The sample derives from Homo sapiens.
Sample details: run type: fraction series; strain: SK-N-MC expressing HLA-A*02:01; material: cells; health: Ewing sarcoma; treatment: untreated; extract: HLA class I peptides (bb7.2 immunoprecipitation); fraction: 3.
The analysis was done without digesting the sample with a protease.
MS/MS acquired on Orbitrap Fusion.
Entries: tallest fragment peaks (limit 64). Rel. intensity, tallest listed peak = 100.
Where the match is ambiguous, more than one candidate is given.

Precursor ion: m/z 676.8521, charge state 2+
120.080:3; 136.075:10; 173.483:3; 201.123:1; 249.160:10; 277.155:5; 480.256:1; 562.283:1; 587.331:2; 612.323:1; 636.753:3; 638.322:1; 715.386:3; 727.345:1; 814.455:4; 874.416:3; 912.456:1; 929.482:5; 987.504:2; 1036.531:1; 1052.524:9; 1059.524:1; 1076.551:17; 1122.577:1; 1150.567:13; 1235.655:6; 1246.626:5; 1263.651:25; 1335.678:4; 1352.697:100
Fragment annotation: [(587.331, "y5"), (715.386, "y6"), (814.455, "y7"), (929.482, "y8"), (1076.551, "y9"), (277.155, "b2"), (638.322, "b5"), (1036.531, "b8"), (1150.567, "b9"), (1263.651, "b10"), (912.456, "y8-NH3"), (1059.524, "y9-NH3"), (1246.626, "b10-NH3"), (249.160, "a2"), (1122.577, "a9"), (1235.655, "a10"), (1352.697, "p"), (120.080, "immonium F"), (136.075, "immonium Y")]
Best candidate: YLFDVQRNNIA 99%
Calculated monoisotopic mass: 1351.6884 Da | Explained intensity: 88% | Bond coverage: 8 of 10 | Precursor neutral mass: 1351.690 Da | Residues the ladder does not order: Y1-L2, R7-N8